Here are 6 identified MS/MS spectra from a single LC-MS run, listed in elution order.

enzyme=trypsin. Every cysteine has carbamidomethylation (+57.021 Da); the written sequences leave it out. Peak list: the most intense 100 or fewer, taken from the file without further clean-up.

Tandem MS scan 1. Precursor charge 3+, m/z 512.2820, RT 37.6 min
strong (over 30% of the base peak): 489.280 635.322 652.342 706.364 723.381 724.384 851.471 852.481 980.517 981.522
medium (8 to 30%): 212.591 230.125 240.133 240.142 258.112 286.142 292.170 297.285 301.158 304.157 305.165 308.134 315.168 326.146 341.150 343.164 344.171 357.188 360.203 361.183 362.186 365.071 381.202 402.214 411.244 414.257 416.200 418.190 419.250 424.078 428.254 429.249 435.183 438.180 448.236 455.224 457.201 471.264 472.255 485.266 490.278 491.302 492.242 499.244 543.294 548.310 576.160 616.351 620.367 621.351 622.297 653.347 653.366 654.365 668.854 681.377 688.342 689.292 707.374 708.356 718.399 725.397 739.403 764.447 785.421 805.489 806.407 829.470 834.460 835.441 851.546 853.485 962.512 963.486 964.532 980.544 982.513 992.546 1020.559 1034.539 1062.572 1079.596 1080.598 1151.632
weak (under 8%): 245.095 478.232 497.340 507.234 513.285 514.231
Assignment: VVDAAVEKAYKGER
ID confidence: 0.99
Alternatives: n/a
Peak assignments: 286.142 = int(VDA) | 304.157 = y2 | 315.168 = int(KGE) | 361.183 = y3 | 362.186 = y3 M+1 | 428.254 = int(AVEK) | 471.264 = y4-18 | 472.255 = y4-17 | 478.232 = int(YKGE) | 489.280 = y4 | 492.242 = int(EKAY) | 616.351 = b12^2 | 635.322 = y5-17 | 652.342 = y5 | 653.347 = y5 M+1 | 668.854 = y12^2 | 706.364 = y6-17 | 723.381 = y6 | 724.384 = y6 M+1 | 834.460 = y7-17 | 851.471 = y7 | 852.481 = y7 M+1 | 853.485 = y7 M+2 | 962.512 = y8-18 | 963.486 = y8-17 | 980.517 = y8 | 1062.572 = y9-17 | 1079.596 = y9

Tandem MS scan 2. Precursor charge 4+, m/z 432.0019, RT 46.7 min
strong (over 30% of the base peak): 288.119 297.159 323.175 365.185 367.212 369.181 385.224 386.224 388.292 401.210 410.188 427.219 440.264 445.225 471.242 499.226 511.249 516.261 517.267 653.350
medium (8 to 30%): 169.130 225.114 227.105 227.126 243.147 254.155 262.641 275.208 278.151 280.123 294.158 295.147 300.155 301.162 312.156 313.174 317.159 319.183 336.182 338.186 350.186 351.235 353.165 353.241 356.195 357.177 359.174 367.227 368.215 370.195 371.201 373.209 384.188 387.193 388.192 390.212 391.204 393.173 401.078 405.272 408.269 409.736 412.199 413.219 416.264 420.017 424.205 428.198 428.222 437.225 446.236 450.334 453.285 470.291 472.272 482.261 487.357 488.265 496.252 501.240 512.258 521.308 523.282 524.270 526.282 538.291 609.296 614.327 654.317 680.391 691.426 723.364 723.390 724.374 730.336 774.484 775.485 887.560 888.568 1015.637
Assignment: GQKMAPPQISAEVLKK
ID confidence: 0.90
Alternatives: n/a
Peak assignments: 275.208 = y2 | 297.159 = b3-17 | 388.292 = y3 | 427.219 = b4-18 | 428.198 = b4-17 | 428.222 = b4-18 M+1 | 445.225 = b4 | 487.357 = y4 | 488.265 = a5 | 516.261 = b5 | 517.267 = b5 M+1 | 774.484 = y7 | 887.560 = y8

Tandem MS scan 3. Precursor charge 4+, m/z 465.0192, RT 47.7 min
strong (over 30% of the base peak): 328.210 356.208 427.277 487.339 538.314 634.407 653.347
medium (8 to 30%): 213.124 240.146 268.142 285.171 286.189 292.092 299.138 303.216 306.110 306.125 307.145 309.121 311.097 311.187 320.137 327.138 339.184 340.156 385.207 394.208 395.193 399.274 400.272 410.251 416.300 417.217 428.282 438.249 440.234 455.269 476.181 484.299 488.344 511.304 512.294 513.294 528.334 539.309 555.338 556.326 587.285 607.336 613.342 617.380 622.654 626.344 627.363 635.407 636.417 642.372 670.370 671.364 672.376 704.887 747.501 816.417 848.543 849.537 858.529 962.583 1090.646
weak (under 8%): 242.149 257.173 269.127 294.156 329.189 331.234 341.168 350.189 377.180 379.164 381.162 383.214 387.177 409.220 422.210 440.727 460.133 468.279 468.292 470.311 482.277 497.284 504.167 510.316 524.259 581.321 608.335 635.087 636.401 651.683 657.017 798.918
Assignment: RQAVTNPQNTLFAIKR
ID confidence: 0.99
Alternatives: n/a
Peak assignments: 257.173 = a2 | 268.142 = b2-17 | 285.171 = b2 | 286.189 = y2-17 | 303.216 = y2 | 328.210 = a3 | 339.184 = b3-17 | 356.208 = b3 | 399.274 = y3-17 | 416.300 = y3 | 438.249 = b4-17 | 455.269 = b4 | 470.311 = y4-17 | 487.339 = y4 | 488.344 = y4 M+1 | 528.334 = a5 | 538.314 = b5-18 | 556.326 = b5 | 617.380 = y5-17 | 634.407 = y5 | 635.407 = y5 M+1 | 642.372 = y11-18^2 | 653.347 = b6-17 | 670.370 = b6 | 747.501 = y6 | 848.543 = y7 | 962.583 = y8 | 1090.646 = y9

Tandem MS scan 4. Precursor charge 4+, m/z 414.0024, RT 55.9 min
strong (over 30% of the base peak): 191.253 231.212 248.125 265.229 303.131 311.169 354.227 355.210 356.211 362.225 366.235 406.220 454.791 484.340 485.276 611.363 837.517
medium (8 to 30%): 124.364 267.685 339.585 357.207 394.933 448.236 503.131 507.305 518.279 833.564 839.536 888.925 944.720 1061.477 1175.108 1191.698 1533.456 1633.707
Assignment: KQDIIFAILKQHAK
ID confidence: 0.90
Alternatives: n/a
Peak assignments: 355.210 = y3 | 356.211 = y3 M+1 | 454.791 = y8^2 | 485.276 = b4 | 507.305 = int(LKQH) | 611.363 = y5 | 837.517 = y7

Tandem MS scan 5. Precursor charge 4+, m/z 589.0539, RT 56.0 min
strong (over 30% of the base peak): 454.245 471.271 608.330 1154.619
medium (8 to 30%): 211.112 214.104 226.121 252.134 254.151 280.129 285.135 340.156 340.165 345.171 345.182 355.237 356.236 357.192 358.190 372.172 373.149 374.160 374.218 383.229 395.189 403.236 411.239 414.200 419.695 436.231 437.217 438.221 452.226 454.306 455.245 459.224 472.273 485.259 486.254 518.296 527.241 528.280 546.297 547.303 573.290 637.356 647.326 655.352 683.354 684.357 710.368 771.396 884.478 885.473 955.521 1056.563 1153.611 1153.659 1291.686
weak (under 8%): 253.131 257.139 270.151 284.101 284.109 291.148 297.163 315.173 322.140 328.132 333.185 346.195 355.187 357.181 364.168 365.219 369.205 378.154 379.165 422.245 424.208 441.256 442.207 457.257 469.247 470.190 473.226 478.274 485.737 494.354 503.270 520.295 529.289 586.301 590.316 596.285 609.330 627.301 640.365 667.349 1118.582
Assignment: VANLEFNQFHPTALYHPQAR
ID confidence: 0.90
Alternatives: n/a
Peak assignments: 357.181 = int(NLE) | 357.192 = y3-17 | 374.218 = y3 | 383.229 = int(PTAL) | 454.245 = y4-17 | 455.245 = y4-17 M+1 | 471.271 = y4 | 472.273 = y4 M+1 | 527.241 = int(NQFH) | 546.297 = int(PTALY) | 547.303 = int(PTALY) M+1 | 608.330 = y5 | 609.330 = y5 M+1 | 683.354 = int(PTALYH) | 684.357 = int(PTALYH) M+1 | 710.368 = y12-18^2 | 771.396 = y6 | 884.478 = y7 | 955.521 = y8 | 1056.563 = y9 | 1153.611 = y10

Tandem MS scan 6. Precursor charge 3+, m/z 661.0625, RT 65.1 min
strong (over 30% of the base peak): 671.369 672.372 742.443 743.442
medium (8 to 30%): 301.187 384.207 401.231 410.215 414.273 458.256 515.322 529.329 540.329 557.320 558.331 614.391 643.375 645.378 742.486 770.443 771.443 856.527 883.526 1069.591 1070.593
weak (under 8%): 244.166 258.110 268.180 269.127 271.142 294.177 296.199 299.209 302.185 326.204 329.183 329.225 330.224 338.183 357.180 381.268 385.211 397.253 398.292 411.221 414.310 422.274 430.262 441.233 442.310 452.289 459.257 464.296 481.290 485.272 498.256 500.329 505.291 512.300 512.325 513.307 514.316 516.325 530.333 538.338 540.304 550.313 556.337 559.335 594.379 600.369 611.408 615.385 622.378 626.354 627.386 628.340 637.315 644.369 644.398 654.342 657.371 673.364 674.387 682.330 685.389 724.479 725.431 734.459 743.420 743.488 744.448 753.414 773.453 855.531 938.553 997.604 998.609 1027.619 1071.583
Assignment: MLRGVNVLADAVKVTLGPK
ID confidence: 0.99
Alternatives: n/a
Peak assignments: 244.166 = y2 | 258.110 = int(ADA) | 271.142 = int(GVN) | 299.209 = int(AVK) | 301.187 = y3 | 357.180 = int(ADAV) | 384.207 = b3-17 | 401.231 = b3 | 414.273 = y4 | 430.262 = a4 | 441.233 = b4-17 | 458.256 = b4 | 459.257 = b4 M+1 | 514.316 = y10^2 | 515.322 = y5 | 516.325 = y5 M+1 | 529.329 = a5 | 530.333 = a5 M+1 | 540.304 = b5-17 | 557.320 = b5 | 614.391 = y6 | 643.375 = a6 | 654.342 = b6-17 | 671.369 = b6 | 672.372 = b6 M+1 | 724.479 = y7-18 | 742.443 = a7 | 742.486 = y7 | 743.442 = a7 M+1 | 743.488 = y7 M+1 | 744.448 = a7 M+2 | 753.414 = b7-17 | 770.443 = b7 | 771.443 = b7 M+1 | 855.531 = a8 | 856.527 = a8 M+1 | 883.526 = b8 | 1027.619 = y10 | 1069.591 = b10 | 1070.593 = b10 M+1